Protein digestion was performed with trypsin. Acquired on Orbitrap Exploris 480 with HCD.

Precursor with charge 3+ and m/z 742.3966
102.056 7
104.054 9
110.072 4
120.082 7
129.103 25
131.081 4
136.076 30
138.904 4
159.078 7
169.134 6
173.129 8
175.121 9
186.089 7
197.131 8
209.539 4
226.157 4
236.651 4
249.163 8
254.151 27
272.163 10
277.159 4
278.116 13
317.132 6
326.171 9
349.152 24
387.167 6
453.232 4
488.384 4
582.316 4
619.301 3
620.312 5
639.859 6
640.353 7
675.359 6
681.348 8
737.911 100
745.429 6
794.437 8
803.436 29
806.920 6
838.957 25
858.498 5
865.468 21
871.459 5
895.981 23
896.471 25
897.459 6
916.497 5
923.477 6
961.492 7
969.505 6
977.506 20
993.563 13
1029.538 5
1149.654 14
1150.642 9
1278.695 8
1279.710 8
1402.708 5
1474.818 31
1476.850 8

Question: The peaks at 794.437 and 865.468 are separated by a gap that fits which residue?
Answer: Observed difference: 71.031. Matching residue: alanine (A). Residue mass: 71.037.

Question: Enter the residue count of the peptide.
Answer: Peptide length = 20 residues.

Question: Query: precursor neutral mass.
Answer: 2224.168 Da [(m/z − 1.00728) × 3].

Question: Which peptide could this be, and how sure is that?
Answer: ASIYNAMPVEGVKALVEFMR
Probability correct: 99%
Next best: none

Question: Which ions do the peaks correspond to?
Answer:
737.911 y13^2+
1474.818 y13
136.076 imm Y
803.436 y14^2+
254.151 b3-18
838.957 y15^2+
349.152 int(YNA)
895.981 y16^2+
865.468 y7
977.506 y17^2+
1149.654 y10
278.116 int(YN)
993.563 y8
272.163 b3
104.054 imm M
175.121 y1
794.437 y6
681.348 y5
249.163 int(IY-28)
197.131 int(PV)
1278.695 y11
159.078 b2
120.082 imm F
102.056 imm E
186.089 int(NA)
317.132 int(NAM)
169.134 int(PV-28)
639.859 y11^2+
620.312 b6
453.232 y3
277.159 int(IY)
131.081 a2